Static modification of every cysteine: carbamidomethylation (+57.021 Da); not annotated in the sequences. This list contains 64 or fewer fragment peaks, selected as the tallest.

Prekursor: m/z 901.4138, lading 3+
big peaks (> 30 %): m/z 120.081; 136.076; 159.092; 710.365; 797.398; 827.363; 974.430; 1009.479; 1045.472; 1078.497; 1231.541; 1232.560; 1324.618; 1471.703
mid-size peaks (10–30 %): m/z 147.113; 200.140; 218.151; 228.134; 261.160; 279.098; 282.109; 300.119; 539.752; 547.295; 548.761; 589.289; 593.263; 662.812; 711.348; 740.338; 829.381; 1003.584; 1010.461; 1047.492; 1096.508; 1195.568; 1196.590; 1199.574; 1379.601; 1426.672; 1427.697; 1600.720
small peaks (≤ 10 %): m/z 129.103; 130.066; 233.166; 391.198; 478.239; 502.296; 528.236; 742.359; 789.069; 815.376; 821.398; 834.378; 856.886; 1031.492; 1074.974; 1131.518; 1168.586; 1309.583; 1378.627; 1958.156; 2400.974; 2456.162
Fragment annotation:
| m/z | ion |
|---|---|
| 147.113 | y1 |
| 218.151 | y2 |
| 478.239 | y4 |
| 593.263 | y5 |
| 740.338 | y6 |
| 827.363 | y7 |
| 974.430 | y8 |
| 1045.472 | y9 |
| 1231.541 | y10 |
| 1378.627 | y11 |
| 547.295 | b4 |
| 710.365 | b5 |
| 797.398 | b6 |
| 1009.479 | b8 |
| 1096.508 | b9 |
| 548.761 | b9^2 |
| 1195.568 | b10 |
| 1324.618 | b11 |
| 662.812 | b11^2 |
| 1471.703 | b12 |
| 829.381 | b13^2 |
| 129.103 | y1-H2O |
| 200.140 | y2-H2O |
| 1078.497 | b9-H2O |
| 539.752 | b9-H2O^2 |
| 589.289 | b10-H2O^2 |
| 228.134 | int(NL) |
| 282.109 | int(SPD-H2O) |
| 300.119 | int(SPD) |
| 391.198 | int(NLY) |
| 528.236 | int(PDSVE) |
| 120.081 | imm. F |
| 136.076 | imm. Y |
| 159.092 | imm. W |
Best candidate: RNLYYSPDSVEFWAFSFDEMAK
Confidence: 99%
Next best: n/a
Modifications: none | Monoisotopic mass: 2701.2159 Da | Mass error: +1.4 ppm | Protein: Gastric triacylglycerol lipase (LIPF, P07098) | Taxon: Homo sapiens

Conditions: Source organism: Homo sapiens. Cleaved with trypsin. Fragmentation: HCD.